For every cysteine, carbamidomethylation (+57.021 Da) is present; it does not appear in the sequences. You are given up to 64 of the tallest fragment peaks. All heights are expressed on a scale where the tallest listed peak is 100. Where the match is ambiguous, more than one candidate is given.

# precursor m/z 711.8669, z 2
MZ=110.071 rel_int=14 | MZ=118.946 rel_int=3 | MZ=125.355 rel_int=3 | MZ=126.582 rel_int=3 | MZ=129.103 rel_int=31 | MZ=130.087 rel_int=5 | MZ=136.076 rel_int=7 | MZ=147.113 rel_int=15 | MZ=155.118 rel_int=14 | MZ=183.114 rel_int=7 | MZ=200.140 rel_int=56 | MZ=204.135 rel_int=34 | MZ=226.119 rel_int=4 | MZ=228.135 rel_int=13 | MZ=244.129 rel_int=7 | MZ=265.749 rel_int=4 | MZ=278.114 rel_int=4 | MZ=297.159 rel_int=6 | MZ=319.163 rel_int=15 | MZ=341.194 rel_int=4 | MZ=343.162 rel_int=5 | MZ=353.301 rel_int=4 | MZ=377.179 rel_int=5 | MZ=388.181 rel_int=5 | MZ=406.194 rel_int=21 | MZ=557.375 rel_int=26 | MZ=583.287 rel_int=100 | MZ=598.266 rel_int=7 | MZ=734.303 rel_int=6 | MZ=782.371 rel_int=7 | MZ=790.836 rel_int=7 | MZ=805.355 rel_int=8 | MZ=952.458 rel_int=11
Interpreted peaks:
147.113	y1 +K
204.135	y2 +G
319.163	y3 +N(deam)
406.194	y4 +S
782.371	y7 +YNV
228.135	b2 +NI
343.162	b3 +D
129.103	y1-H2O
130.087	y1-NH3
388.181	y4-H2O
200.140	a2
244.129	internal DK
278.114	internal YN
136.076	Y immonium
Possible sequences:
1. NIDKAVYNVSN(deam)GK | 0.99
Formula: C61H99N17O22
Calculated monoisotopic mass: 1421.7151 Da
Mass error: +2.9 ppm
Matched intensity: 49%
Bond coverage: 7 of 12
Protein: NAD-dependent epimerase/dehydratase domain-containing protein (TPHV1_10084, A0A0B7GUQ1)
Protein positions: 240-252
Precursor neutral mass: 1421.719 Da
Residues the ladder does not order: N1-I2, K4-V6, Y7-V9

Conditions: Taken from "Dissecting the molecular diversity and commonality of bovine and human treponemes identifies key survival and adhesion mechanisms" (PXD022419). Conditions of this sample: material: cell pellet. Proteins were subjected to digestion with trypsin. Source instrument: Q Exactive.